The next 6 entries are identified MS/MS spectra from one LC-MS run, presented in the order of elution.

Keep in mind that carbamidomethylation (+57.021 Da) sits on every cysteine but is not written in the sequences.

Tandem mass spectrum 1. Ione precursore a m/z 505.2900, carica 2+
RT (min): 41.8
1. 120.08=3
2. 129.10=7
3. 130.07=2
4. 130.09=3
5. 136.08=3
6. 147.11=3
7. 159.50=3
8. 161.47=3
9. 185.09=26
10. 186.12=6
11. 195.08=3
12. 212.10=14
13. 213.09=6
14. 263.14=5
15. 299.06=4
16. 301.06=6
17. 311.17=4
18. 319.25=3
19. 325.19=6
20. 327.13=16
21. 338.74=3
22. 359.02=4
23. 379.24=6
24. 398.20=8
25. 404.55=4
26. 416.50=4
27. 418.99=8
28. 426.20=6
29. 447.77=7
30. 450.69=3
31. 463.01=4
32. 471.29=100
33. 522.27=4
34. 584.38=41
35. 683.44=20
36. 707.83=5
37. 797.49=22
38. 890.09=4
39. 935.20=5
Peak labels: 147.11 y1 +K, 471.29 y4 +PNL, 584.38 y5 +I, 683.44 y6 +V, 797.49 y7 +N, 447.77 y8++ +P, 213.09 b2 +DP, 327.13 b3 +N, 426.20 b4 +V, 129.10 y1-H2O, 130.09 y1-NH3, 195.08 b2-H2O, 185.09 a2, 398.20 a4, 212.10 int. PN, 311.17 int. PNV, 325.19 int. IPN
Candidate peptides: {"DPNVIPNLK": 0.99}

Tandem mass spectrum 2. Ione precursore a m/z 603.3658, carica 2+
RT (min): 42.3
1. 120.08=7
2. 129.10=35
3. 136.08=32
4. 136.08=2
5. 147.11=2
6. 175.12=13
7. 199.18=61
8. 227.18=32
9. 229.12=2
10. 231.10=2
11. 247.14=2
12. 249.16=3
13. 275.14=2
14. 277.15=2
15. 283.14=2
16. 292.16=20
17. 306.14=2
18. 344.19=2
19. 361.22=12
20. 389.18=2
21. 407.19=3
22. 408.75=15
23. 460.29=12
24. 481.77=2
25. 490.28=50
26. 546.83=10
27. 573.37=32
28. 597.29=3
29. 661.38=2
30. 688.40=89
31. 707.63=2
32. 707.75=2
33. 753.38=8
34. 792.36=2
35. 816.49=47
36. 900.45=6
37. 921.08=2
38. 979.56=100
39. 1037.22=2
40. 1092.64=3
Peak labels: 175.12 y1 +R, 361.22 y3 +SV, 460.29 y4 +V, 573.37 y5 +L, 688.40 y6 +D, 816.49 y7 +K, 408.75 y7++, 979.56 y8 +Y, 490.28 y8++, 1092.64 y9 +I, 546.83 y9++, 227.18 b2 +LI, 481.77 y8-NH3++, 199.18 a2, 229.12 int. DL, 249.16 int. IY-CO, 277.15 int. IY, 292.16 int. YK, 407.19 int. YKD, 136.08 imm Y
Candidate peptides: {"LIYKDLVSVR": 0.99}

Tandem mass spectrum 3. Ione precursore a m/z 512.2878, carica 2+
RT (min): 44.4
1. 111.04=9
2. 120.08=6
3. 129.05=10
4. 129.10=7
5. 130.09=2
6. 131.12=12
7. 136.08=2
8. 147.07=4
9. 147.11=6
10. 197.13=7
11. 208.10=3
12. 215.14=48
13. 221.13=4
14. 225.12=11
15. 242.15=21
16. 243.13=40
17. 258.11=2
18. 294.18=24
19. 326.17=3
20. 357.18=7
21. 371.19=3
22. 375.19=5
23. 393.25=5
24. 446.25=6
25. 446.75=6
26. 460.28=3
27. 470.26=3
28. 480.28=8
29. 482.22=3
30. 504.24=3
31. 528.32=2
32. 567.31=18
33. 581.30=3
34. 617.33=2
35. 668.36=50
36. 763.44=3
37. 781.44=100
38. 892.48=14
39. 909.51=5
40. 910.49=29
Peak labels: 147.11 y1 +K, 294.18 y2 +F, 393.25 y3 +V, 480.28 y4 +S, 567.31 y5 +S, 668.36 y6 +T, 781.44 y7 +I, 910.49 y8 +Q[+0.9840], 243.13 b2 +IQ[+0.9840], 129.10 y1-H2O, 130.09 y1-NH3, 326.17 y6-NH3++, 763.44 y7-H2O, 892.48 y8-H2O, 225.12 b2-H2O, 215.14 a2, 375.19 int. TSSV, 120.08 imm F
Candidate peptides: {"IQ[+0.9840]ITSSVFK": 0.95}

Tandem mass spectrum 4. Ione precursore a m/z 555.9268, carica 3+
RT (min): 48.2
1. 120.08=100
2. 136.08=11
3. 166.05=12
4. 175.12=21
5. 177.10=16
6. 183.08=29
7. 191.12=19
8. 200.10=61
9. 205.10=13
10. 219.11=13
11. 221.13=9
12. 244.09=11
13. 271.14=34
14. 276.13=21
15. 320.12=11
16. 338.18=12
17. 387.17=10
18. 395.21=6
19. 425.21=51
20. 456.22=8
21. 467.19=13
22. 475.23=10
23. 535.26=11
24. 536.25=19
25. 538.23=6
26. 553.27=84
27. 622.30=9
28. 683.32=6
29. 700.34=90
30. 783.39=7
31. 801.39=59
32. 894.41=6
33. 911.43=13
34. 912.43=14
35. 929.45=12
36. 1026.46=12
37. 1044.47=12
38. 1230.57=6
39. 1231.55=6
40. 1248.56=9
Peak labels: 175.12 y1 +R, 338.18 y2 +Y, 425.21 y3 +S, 553.27 y4 +Q, 700.34 y5 +F, 801.39 y6 +T, 929.45 y7 +Q, 1044.47 y8 +D, 1248.56 y10 +GF, 200.10 b2 +AQ, 271.14 b3 +A, 475.23 b5 +FG, 622.30 b6 +F, 535.26 y4-H2O, 536.25 y4-NH3, 683.32 y5-NH3, 783.39 y6-H2O, 911.43 y7-H2O, 912.43 y7-NH3, 456.22 y7-H2O++, 1026.46 y8-H2O, 183.08 b2-NH3, 177.10 int. FG-CO, 191.12 int. AF-CO, 205.10 int. FG, 219.11 int. AF, 244.09 int. DQ, 276.13 int. FQ, 320.12 int. GFD, 467.19 int. FGFD, 120.08 imm F, 136.08 imm Y
Candidate peptides: {"AQAFGFDQTFQSYR": 0.99}

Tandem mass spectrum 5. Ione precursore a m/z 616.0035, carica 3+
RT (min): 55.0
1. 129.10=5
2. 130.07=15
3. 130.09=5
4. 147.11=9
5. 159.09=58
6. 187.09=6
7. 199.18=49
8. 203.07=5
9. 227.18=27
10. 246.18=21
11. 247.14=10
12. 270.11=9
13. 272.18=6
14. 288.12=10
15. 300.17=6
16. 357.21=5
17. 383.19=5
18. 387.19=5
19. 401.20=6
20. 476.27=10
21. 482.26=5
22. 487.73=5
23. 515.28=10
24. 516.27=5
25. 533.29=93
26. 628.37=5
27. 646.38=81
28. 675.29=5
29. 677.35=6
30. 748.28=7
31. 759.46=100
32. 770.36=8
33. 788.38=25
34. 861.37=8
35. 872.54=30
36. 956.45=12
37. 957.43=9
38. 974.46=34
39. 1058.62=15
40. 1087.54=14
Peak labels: 147.11 y1 +K, 246.18 y2 +V, 476.27 y4 +TE, 533.29 y5 +G, 646.38 y6 +L, 759.46 y7 +I, 872.54 y8 +I, 1058.62 y9 +W, 227.18 b2 +LL, 788.38 b8, 974.46 b9 +W, 1087.54 b10 +I, 129.10 y1-H2O, 130.09 y1-NH3, 357.21 y3-H2O, 515.28 y5-H2O, 628.37 y6-H2O, 770.36 b8-H2O, 956.45 b9-H2O, 957.43 b9-NH3, 199.18 a2, 203.07 int. SD, 270.11 int. GTE-H2O, 288.12 int. GTE, 300.17 int. WI, 387.19 int. GTEV, 401.20 int. LGTE, 159.09 imm W
Candidate peptides: {"LLSDSSGQWIILGTEVK": 0.99}

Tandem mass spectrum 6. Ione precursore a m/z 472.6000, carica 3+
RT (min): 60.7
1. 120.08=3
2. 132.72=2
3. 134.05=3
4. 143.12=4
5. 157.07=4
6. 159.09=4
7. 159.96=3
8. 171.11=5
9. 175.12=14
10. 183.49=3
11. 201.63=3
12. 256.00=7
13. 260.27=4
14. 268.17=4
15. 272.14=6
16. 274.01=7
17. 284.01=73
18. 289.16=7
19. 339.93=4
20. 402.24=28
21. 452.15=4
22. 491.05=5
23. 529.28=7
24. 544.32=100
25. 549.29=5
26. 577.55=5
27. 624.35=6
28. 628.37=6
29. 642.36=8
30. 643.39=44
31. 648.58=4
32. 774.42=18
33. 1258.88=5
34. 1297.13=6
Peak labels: 175.12 y1 +R, 289.16 y2 +N, 402.24 y3 +I, 201.63 y3++, 544.32 y5 +AA, 643.39 y6 +V, 774.42 y7 +M, 171.11 b2 +LG, 529.28 b5 +WTA, 642.36 b6 +L, 272.14 y2-NH3, 624.35 b6-H2O, 143.12 a2, 159.09 imm W
Candidate peptides: {"LGWTALMVAAINR": 0.99}

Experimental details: The sample originates from Homo sapiens. Enzymatic digestion was performed using trypsin. Fragmentation method: HCD.